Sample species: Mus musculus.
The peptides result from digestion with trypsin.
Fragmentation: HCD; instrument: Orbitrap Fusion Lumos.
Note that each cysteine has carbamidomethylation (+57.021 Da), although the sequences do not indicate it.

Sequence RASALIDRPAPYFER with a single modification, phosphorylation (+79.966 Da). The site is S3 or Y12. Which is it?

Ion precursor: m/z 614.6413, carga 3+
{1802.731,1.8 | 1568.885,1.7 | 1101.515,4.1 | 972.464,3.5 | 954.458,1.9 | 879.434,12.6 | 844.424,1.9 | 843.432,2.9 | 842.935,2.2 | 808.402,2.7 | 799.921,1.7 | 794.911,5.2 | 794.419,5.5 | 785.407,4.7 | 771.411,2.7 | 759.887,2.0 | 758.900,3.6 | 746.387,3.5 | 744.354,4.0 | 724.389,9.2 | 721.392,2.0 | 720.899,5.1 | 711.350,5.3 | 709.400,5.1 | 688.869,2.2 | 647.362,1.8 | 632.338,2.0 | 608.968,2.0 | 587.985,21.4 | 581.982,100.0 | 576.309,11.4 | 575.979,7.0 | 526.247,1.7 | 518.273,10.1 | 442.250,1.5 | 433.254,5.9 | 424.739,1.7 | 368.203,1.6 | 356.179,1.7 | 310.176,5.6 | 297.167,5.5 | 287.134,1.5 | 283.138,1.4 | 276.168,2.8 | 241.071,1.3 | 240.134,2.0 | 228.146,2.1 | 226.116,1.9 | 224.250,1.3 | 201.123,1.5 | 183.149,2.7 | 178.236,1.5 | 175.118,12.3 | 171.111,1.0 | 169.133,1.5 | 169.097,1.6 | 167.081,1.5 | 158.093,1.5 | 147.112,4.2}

S3, not Y12, is consistent with y8²⁺ at 518.273, y12²⁺ at 724.389 and y7 at 879.434. S3 carries the modification: RAS[+79.9663]ALIDRPAPYFER.

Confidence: very strong
Peaks accounted for: y1-NH3 (158.093), internal-PA (169.097), y1 (175.118), y3²⁺ (226.116), b2 (228.146), y2-NH3 (287.134), b3-H3PO4 (297.167), y5²⁺ (356.179), b4-H3PO4 (368.203), b8-H3PO4²⁺ (433.254), y8²⁺ (518.273), prec-H3PO4³⁺ (581.982), prec-NH3³⁺ (608.968), y10²⁺ (632.338), b12-H3PO4²⁺ (647.362), y11²⁺ (688.869), b7-H3PO4 (709.400), y5 (711.350), b13-H3PO4²⁺ (720.899), y12²⁺ (724.389), y13-H3PO4²⁺ (758.900), b14-H3PO4²⁺ (785.407), y14-H3PO4²⁺ (794.419), y7 (879.434)